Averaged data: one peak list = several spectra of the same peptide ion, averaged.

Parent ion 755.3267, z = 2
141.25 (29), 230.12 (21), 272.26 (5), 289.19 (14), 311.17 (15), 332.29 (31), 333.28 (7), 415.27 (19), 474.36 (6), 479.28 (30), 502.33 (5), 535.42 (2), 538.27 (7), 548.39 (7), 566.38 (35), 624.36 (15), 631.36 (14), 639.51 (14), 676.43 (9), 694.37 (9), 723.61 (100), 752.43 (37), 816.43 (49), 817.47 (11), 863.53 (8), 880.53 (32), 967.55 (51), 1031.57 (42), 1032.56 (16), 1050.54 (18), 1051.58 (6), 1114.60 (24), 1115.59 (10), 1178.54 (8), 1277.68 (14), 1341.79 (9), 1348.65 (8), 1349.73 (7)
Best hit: PAYM[+15.9949]SQEGPPM[+15.9949]GGR
Match confidence: near certain, 99%
Monoisotopic mass: 1508.6388 Da
Bonds covered: 7 of 13
Order not fixed by the main ion series: P1-A2, E7-G8, P9-M11, G12-R14
Ion assignments:
m/z 141.25: a_2
m/z 272.26: y_3-NH3
m/z 289.19: y_3
m/z 332.29: b_3
m/z 479.28: b_4
m/z 538.27: a_5
m/z 548.39: b_5-H2O
m/z 566.38: b_5
m/z 676.43: b_6-H2O
m/z 694.37: b_6
m/z 816.43: y_8
m/z 817.47: y_8 iso1
m/z 863.53: b_8-NH3
m/z 880.53: b_8
m/z 1031.57: y_10
m/z 1032.56: y_10 iso1
m/z 1178.54: y_11
m/z 1341.79: y_12

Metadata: The material is from Zea mays. MS/MS fragmentation: HCD. Expect fragment mass errors of up to 0.5 m/z.